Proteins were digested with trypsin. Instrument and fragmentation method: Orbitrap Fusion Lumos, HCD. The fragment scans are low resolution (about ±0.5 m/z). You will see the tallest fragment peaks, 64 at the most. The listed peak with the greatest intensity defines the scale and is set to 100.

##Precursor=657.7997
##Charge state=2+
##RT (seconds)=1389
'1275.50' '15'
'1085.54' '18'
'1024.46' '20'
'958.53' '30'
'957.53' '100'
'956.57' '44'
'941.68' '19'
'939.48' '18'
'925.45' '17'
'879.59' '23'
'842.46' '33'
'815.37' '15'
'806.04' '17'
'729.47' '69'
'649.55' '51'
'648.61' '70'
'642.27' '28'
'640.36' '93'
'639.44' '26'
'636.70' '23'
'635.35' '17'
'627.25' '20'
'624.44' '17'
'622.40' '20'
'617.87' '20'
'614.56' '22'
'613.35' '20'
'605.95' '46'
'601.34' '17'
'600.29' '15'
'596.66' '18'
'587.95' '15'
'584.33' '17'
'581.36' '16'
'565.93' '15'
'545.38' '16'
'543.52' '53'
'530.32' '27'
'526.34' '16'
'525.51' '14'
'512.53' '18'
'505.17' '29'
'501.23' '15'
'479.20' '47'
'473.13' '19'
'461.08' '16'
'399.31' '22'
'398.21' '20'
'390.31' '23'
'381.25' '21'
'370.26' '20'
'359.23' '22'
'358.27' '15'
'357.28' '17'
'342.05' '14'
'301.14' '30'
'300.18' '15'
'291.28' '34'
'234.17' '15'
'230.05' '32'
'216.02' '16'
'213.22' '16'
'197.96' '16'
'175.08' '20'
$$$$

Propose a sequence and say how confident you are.
DNENLSHDVSGK
Confidence: 98%
Could also be: none

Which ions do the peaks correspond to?
ion	m/z
b2-17	213.22
b2	230.05
y3	291.28
b3	359.23
y4	390.31
b4	473.13
y9^2	479.20
y10^2	543.52
y6	642.27
precursor-18^2	648.61
y7	729.47
y8	842.46
b8	925.45
y9-17	939.48
y9	956.57
b9	1024.46
y10	1085.54